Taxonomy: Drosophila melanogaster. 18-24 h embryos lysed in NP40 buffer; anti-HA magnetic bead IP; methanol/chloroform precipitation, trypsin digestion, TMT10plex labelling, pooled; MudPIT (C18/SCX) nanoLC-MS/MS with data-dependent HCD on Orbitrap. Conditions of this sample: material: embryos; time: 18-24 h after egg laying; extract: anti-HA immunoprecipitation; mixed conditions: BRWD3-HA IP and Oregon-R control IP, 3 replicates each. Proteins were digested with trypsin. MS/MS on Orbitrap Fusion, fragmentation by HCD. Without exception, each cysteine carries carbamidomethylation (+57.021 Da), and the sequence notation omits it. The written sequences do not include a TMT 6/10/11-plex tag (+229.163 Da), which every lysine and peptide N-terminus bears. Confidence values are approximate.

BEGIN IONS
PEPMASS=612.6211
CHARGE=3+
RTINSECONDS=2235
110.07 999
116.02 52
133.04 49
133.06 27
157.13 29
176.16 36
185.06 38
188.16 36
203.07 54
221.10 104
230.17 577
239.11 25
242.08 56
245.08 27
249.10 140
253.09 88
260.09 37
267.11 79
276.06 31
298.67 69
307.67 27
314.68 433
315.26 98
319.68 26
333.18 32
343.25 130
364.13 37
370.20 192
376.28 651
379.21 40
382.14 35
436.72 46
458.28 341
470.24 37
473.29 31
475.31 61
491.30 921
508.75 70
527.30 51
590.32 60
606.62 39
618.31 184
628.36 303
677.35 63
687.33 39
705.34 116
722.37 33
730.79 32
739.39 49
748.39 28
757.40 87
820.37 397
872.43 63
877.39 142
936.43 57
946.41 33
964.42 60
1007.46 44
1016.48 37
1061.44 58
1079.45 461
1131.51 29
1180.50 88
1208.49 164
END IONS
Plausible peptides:
1. IDCSDGSDEHDK (prob. 99%)
PTMs: only the fixed ones
Formula: C68[13C]8H120N18[15N]2O30S
Theoretical neutral mass: 1834.8409 Da
Mass error: +0.3 ppm
Explained intensity: 92%
Cleavages seen: 11 of 11
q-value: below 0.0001
Residues the ladder does not order: none
Annotation: 376.28 [y1 +K], 491.30 [y2 +D], 628.36 [y3 +H], 314.68 [y3(2+)], 757.40 [y4 +E], 379.21 [y4(2+)], 872.43 [y5 +D], 436.72 [y5(2+)], 1016.48 [y7 +GS], 508.75 [y7(2+)], 1131.51 [y8 +D], 343.25 [b1 +I], 458.28 [b2 +D], 618.31 [b3 +C], 705.34 [b4 +S], 820.37 [b5 +D], 877.39 [b6 +G], 964.42 [b7 +S], 1079.45 [b8 +D], 1208.49 [b9 +E], 730.79 [b11(2+) +HD], 473.29 [y2-H2O], 739.39 [y4-H2O], 370.20 [y4-H2O(2+)], 687.33 [b4-H2O], 946.41 [b7-H2O], 1061.44 [b8-H2O], 315.26 [a1], 590.32 [a3], 677.35 [a4], 936.43 [a7], 1180.50 [a9], 606.62 [parent-H2O(3+)], 185.06 [int. SD-H2O], 203.07 [int. SD], 239.11 [int. EH-CO], 242.08 [int. SDG-H2O], 245.08 [int. DE], 249.10 [int. EH-H2O], 253.09 [int. HD], 260.09 [int. SDG], 267.11 [int. EH], 276.06 [int. DC], 364.13 [int. DEH-H2O], 382.14 [int. DEH], 110.07 [immonium H], 133.04 [immonium C(cam)], 230.17 [intact tag]